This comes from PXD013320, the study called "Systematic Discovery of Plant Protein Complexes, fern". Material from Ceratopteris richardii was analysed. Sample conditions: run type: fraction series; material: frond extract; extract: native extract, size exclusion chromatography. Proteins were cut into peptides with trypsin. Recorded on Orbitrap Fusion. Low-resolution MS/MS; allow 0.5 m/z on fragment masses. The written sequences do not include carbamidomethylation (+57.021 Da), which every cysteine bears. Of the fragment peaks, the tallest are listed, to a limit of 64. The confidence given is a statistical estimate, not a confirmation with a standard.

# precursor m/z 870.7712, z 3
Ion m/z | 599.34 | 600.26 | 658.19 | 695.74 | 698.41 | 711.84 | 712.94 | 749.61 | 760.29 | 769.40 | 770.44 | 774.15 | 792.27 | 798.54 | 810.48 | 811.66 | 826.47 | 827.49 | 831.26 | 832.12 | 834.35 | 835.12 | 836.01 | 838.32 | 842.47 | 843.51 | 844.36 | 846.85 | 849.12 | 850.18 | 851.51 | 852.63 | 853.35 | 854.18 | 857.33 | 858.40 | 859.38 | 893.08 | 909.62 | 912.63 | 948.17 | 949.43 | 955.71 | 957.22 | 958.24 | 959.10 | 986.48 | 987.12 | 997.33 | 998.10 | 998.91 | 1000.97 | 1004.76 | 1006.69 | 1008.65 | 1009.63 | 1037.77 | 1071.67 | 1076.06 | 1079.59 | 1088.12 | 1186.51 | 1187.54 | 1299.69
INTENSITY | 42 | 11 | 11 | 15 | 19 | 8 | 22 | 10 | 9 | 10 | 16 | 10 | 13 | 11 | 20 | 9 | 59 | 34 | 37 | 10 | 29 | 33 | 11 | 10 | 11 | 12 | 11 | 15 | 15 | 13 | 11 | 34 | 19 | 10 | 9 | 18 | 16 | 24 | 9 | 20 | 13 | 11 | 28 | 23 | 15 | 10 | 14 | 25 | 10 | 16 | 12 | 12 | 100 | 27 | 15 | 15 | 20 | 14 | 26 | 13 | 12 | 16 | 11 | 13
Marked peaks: {"599.34": "y4", "600.26": "y4 M+1", "698.41": "y5", "712.94": "b14^2+", "769.40": "y6", "770.44": "b15^2+", "826.47": "y7", "893.08": "b17^2+", "955.71": "y17^2+", "957.22": "b19^2+", "1006.69": "b20^2+", "1071.67": "y9 or a11", "1088.12": "b21^2+", "1186.51": "y10", "1187.54": "y10 M+1", "1299.69": "y11"}
Sequence: VKEETGGQGVNVILDNMGAVYFNR (fairly confident, 90%)
Modifications: none; Formula: C113H180N32O37S; Monoisotopic mass: 2609.2908 Da; Cleavages seen: 9 of 23; Source protein: Enoyl reductase (ER) domain-containing protein (KP509_11G084200, A0A8T2TWP8); Position in protein: 270-293; Measured neutral mass: 2609.292 Da